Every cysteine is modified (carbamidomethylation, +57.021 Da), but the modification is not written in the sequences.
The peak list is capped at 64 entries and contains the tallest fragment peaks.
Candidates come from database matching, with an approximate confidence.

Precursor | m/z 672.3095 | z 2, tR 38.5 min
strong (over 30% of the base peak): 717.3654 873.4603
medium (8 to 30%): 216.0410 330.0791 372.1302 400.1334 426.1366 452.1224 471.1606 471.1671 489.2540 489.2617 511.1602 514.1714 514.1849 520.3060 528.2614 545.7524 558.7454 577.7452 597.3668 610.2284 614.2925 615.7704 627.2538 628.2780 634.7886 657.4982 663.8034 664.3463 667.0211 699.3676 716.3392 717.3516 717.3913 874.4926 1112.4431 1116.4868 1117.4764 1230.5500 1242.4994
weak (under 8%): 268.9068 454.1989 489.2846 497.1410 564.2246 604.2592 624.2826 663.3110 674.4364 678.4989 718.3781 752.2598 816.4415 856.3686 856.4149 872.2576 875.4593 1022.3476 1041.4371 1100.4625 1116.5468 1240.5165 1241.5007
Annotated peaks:
216.0410 → Y(ph) immonium
471.1671 → b_3
489.2540 → y_3
511.1602 → b_4-NH3
514.1714 → int. NY(+79.97)GV
558.7454 → y_8++
610.2284 → b_5-NH3
615.7704 → y_9++
627.2538 → b_5
663.3110 → precursor-H2O++
663.8034 → precursor-NH3++
699.3676 → y_5-H2O
717.3654 → y_5
816.4415 → y_6
856.4149 → y_7-NH3
873.4603 → y_7
1041.4371 → b_8
1116.4868 → y_8
1230.5500 → y_9
Possible sequences:
1) INY(+79.97)GVLDWQR, 99%
Mods: phosphorylation on Y3; Elemental formula: C58H87N16O19P; Precursor error: -2.0 ppm; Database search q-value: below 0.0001; Source protein: DNA polymerase epsilon catalytic subunit A (POLE, Q07864); Neutral mass: 1342.604 Da

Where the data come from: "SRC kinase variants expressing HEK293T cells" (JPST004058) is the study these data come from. Sample: Homo sapiens. Experimental condition: strain: HEK293T; material: cell lysate; extract: TiO2 phosphopeptide enrichment. Protein cleavage by trypsin.